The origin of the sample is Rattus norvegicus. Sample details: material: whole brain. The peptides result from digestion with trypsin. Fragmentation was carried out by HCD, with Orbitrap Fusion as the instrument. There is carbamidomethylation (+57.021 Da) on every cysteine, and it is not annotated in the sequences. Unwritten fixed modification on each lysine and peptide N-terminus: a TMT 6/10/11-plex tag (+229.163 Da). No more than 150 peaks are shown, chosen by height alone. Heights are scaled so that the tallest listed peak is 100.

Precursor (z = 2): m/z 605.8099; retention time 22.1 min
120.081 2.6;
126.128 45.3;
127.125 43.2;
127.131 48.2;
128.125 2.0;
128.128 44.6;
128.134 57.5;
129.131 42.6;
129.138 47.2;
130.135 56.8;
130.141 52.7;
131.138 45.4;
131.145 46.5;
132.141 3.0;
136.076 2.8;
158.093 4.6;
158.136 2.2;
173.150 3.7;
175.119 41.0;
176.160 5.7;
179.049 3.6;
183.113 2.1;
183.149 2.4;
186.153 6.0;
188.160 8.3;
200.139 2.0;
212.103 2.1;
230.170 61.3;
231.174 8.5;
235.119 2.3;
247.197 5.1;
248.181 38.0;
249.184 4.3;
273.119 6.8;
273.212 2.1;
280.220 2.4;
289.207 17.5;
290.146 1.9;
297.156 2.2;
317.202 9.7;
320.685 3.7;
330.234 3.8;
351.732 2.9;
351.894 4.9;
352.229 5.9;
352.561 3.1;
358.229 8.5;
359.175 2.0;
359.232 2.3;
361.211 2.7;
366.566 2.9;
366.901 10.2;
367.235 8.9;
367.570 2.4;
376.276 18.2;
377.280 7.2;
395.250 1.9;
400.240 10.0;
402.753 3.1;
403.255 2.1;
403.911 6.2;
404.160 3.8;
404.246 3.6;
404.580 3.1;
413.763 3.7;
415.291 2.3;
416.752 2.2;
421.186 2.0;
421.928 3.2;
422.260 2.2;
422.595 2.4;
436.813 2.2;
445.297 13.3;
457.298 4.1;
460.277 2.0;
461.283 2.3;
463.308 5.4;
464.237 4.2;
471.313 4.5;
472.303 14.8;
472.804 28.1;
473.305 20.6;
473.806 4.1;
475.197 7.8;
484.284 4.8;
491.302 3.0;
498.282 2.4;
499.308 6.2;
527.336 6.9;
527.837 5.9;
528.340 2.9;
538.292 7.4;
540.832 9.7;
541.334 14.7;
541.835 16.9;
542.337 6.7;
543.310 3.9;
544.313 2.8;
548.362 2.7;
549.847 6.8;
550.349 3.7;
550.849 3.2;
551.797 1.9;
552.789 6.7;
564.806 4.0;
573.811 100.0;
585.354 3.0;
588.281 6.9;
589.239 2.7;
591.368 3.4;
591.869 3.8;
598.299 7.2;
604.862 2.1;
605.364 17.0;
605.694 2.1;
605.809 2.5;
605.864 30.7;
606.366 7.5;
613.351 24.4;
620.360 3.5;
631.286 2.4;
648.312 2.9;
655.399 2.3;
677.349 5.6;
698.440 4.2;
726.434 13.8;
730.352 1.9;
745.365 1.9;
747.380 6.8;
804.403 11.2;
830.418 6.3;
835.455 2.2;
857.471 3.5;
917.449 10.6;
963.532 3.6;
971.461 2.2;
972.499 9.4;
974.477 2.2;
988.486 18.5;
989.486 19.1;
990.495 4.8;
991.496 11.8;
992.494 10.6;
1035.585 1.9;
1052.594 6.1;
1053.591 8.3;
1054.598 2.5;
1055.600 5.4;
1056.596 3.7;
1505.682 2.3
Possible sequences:
  SM(ox)VNLMDR 90%
Theoretical neutral mass: 1209.6049 Da | Precursor error: +0.3 ppm | Matched intensity: 57% | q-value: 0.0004 | Protein: Calpain-1 catalytic subunit (Capn1, P97571) | Location: 591-598 | Species: Rattus norvegicus | Precursor neutral mass: 1209.605 Da | Order taken from the database: none
Interpreted peaks: 126.128 (reporter), 127.125 (reporter), 127.131 (reporter), 128.125 (reporter), 128.128 (reporter), 128.134 (reporter), 129.131 (reporter), 129.138 (reporter), 130.135 (reporter), 130.141 (reporter), 131.138 (reporter), 131.145 (reporter), 132.141 (reporter isotope), 158.093 (y1-NH3), 175.119 (y1), 230.170 (tag ion), 231.174 (tag ion isotope), 273.119 (y2-NH3), 289.207 (a1), 290.146 (y2), 317.202 (b1), 400.240 (b2-CH4SO), 404.160 (y3-NH3), 421.186 (y3), 464.237 (b2), 499.308 (b3-CH4SO), 573.811 (precursor-CH4SO 2+), 605.809 (precursor 2+), 613.351 (b4-CH4SO), 631.286 (y5-NH3), 648.312 (y5), 677.349 (b4), 726.434 (b5-CH4SO), 730.352 (y6-NH3), 747.380 (y6), 830.418 (y7-CH4SO), 857.471 (b6-CH4SO), 972.499 (b7-CH4SO)